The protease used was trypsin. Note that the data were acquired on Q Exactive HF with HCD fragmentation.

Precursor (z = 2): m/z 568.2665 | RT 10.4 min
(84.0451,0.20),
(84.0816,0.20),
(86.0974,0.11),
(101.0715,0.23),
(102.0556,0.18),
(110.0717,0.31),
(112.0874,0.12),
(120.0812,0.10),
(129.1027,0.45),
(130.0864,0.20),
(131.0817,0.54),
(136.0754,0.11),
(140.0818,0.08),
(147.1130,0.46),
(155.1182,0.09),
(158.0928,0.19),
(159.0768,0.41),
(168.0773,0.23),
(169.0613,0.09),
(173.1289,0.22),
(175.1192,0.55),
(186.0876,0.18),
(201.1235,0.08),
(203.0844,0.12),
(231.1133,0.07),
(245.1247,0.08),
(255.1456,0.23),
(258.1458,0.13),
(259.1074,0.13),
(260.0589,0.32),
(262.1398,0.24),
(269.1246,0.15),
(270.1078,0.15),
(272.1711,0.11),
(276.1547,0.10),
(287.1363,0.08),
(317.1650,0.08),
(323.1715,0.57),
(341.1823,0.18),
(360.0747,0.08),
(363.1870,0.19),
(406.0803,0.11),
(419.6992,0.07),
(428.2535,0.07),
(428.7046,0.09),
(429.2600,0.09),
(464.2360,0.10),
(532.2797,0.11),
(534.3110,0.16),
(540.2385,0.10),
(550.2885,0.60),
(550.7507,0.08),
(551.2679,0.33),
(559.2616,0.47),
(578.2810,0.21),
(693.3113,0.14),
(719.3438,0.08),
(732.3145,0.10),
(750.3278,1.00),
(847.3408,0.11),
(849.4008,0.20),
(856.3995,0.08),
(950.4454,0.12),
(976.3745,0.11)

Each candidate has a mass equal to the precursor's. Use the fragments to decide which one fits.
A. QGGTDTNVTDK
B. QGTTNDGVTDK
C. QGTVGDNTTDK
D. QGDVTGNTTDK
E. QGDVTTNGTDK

The answer is C, QGTVGDNTTDK.

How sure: 0.99
Peak labels: 84.0451 -> immonium Q-NH3, 84.0816 -> immonium K-NH3, 101.0715 -> a1, 129.1027 -> y1-H2O, 130.0864 -> y1-NH3, 147.1130 -> y1, 158.0928 -> a2, 168.0773 -> b2-H2O, 169.0613 -> b2-NH3, 186.0876 -> b2, 258.1458 -> int GTV, 262.1398 -> y2, 269.1246 -> b3-H2O, 270.1078 -> b3-NH3, 287.1363 -> b3, 363.1870 -> y3, 464.2360 -> y4, 540.2385 -> b6-H2O, 559.2616 -> precursor-H2O++, 578.2810 -> y5, 693.3113 -> y6, 732.3145 -> y7-H2O, 750.3278 -> y7, 849.4008 -> y8, 950.4454 -> y9